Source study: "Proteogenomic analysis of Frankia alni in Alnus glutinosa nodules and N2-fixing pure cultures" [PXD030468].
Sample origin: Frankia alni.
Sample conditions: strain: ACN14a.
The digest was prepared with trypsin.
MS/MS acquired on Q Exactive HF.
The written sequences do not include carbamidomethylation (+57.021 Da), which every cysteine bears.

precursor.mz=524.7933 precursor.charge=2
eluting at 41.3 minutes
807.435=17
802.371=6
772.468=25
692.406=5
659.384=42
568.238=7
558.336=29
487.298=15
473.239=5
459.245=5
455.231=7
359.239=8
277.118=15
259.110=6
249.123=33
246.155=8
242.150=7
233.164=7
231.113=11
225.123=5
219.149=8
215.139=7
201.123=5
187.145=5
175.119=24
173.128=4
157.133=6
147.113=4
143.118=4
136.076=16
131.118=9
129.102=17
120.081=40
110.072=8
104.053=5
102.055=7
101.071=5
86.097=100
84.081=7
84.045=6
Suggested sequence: EFLTAQIAR (0.99)
Modifications: none | Elemental formula: C47H77N13O14 | Protein: Isocitrate dehydrogenase [NADP] (icd, Q0RKL6) | Location: 234-242 | Organism: Frankia alni | Order taken from the database: E1-F2
Peak identities:
807.435=17 (none)
802.371=6 (none)
772.468=25 (y(7))
692.406=5 (none)
659.384=42 (y(6))
568.238=7 (none)
558.336=29 (y(5))
487.298=15 (y(4))
473.239=5 (b(4)-H2O)
459.245=5 (none)
455.231=7 (none)
359.239=8 (y(3))
277.118=15 (b(2))
259.110=6 (b(2)-H2O)
249.123=33 (a(2))
246.155=8 (y(2))
242.150=7 (int(QI))
233.164=7 (none)
231.113=11 (none)
225.123=5 (none)
219.149=8 (none)
215.139=7 (int(LT))
201.123=5 (none)
187.145=5 (int(LT-CO))
175.119=24 (y(1))
173.128=4 (none)
157.133=6 (none)
147.113=4 (none)
143.118=4 (none)
136.076=16 (none)
131.118=9 (none)
129.102=17 (none)
120.081=40 (Imm-F)
110.072=8 (none)
104.053=5 (none)
102.055=7 (a(1))
101.071=5 (Imm-Q)
86.097=100 (Imm-L/I)
84.081=7 (none)
84.045=6 (Imm-E-H2O)